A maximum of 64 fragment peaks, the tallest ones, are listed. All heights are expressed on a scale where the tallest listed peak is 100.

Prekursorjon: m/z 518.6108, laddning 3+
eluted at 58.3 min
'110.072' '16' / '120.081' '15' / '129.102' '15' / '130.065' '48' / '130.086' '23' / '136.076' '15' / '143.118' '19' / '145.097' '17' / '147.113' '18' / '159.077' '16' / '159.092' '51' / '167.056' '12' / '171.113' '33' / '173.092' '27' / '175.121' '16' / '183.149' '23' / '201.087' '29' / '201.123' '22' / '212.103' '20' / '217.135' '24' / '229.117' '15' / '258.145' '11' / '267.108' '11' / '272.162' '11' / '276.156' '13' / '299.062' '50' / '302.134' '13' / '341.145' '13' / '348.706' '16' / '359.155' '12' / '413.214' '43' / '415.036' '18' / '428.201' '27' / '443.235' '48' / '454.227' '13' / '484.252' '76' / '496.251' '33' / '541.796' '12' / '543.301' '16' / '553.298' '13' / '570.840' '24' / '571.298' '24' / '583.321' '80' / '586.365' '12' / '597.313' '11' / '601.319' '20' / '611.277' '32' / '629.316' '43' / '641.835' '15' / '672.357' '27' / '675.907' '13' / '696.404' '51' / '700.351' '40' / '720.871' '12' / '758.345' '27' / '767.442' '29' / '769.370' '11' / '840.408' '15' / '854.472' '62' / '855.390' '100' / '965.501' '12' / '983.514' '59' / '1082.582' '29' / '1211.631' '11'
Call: LGTAEVESALVAHEK
Certainty: confident
Elemental formula: C67H112N18O24; Precursor mass error: +0.6 ppm; Share of listed intensity explained: 57%; Bonds covered: 14 of 14; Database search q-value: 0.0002; Source protein: Acetyl-coenzyme A synthetase (acs, A0ABX6EJQ9); Position in protein: 523-537; Measured neutral mass: 1552.811 Da
Assigned peaks: 110.072 imm(H), 129.102 y1-H2O, 130.086 y1-NH3, 143.118 a2, 145.097 int TA-CO, 147.113 y1, 159.077 int GT, 171.113 b2, 173.092 int TA, 201.087 int AE, 201.123 int EV-CO, 229.117 int EV, 258.145 y2-H2O, 267.108 int HE, 272.162 b3, 276.156 y2, 302.134 int TAE, 348.706 y6 2+, 359.155 int GTAE, 413.214 y3, 454.227 b5-H2O, 484.252 y4, 541.796 y10 2+, 553.298 b6-H2O, 583.321 y5, 597.313 y11-H2O 2+, 641.835 y12 2+, 672.357 a7, 696.404 y6, 700.351 b7, 720.871 y14 2+, 767.442 y7, 769.370 b8-H2O, 840.408 b9-H2O, 854.472 y8, 965.501 y9-H2O, 983.514 y9, 1082.582 y10, 1211.631 y11

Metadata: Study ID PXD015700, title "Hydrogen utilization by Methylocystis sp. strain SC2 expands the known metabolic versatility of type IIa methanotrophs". Sample organism: Methylocystis hydrogenophila. Sample conditions: strain: SC2; material: cells. Enzymatic digestion was performed using trypsin. Data were collected on Q Exactive.